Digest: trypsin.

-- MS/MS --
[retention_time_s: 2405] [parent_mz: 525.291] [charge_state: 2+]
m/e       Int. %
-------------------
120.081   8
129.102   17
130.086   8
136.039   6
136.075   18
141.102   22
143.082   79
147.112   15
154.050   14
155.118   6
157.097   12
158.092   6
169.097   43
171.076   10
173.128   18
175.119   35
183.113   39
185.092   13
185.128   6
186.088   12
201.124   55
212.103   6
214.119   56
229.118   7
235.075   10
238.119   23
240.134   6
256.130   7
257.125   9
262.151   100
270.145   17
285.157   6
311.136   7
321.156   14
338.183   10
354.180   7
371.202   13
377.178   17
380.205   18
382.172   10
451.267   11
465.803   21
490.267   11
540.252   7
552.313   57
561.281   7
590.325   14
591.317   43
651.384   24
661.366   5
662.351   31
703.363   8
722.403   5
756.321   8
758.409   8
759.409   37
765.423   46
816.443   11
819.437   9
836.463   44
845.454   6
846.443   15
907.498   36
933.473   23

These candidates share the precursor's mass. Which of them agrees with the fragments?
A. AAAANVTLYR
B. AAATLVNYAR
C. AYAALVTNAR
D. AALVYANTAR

Answer: A
Matches among the b and y ions: 11 for A, 5 for B, 3 for C and 3 for D.

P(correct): 0.99
Matched peaks: b2 at 143.082 | y4 at 552.313 | b3 at 214.119 | y6 at 765.423 | y7 at 836.463 | y8 at 907.498 | y1 at 175.119 | y5 at 651.384 | immonium Y at 136.075 | y2-NH3 at 321.156 | y3 at 451.267 | y2 at 338.183 | b5-NH3 at 382.172 | y7-NH3 at 819.437 | internal AAN at 257.125 | b4 at 285.157 | y1-NH3 at 158.092